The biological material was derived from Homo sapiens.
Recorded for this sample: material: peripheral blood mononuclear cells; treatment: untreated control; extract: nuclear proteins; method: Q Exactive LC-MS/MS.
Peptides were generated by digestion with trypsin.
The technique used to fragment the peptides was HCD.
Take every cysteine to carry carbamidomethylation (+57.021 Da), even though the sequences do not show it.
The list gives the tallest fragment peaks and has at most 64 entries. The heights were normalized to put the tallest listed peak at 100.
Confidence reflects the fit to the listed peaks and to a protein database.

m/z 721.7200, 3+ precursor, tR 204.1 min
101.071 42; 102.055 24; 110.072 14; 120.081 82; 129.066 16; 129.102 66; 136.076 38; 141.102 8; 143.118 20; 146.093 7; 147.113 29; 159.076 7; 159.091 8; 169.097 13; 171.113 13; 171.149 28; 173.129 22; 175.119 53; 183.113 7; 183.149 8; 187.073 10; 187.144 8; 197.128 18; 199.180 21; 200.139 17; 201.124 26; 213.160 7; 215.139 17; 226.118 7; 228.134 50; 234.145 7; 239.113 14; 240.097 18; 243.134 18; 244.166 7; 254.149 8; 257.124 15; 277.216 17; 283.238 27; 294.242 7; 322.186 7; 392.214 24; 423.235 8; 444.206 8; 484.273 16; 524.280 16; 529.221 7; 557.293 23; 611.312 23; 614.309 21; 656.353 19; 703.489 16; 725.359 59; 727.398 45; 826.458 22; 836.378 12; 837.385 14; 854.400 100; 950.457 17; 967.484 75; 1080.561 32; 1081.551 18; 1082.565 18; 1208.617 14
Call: GIKGEEIVQQLIENSTTFR as its M+1 isotope (0.90)
PTMs: none
Chemical formula: C94H156N26O32
Matched intensity: 62%
Bond coverage: 14 of 18
From protein: tRNA (adenine(58)-N(1))-methyltransferase non-catalytic subunit TRM6 (TRMT6, Q9UJA5)
Protein's organism: Homo sapiens
Precursor neutral mass: 2162.138 Da (M+1 peak)
Ion assignments: {"y7+": 854.40, "immonium F": 120.08, "y8+": 967.48, "y6+": 725.36, "y1+": 175.12, "VQ internal": 228.13, "b7+": 727.40, "immonium Q": 101.07, "y9+": 1080.56, "immonium E": 102.06, "y5+": 611.31, "b8+": 826.46, "b6+": 614.31, "a2+": 143.12, "EI internal": 243.13, "b10+": 1082.57, "EI-CO internal": 215.14, "y8-NH3+": 950.46, "VQ-CO internal": 200.14, "y4+": 524.28, "QLIE internal": 484.27, "QQ internal": 257.12, "y10+": 1208.62, "y7-NH3+": 837.39, "b2+": 171.11, "y7-H2O+": 836.38, "GE internal": 187.07, "b3-H2O++": 141.10, "KGEE internal": 444.21, "y3+": 423.24, "GE-CO internal": 159.08, "IV internal": 213.16, "y2+": 322.19}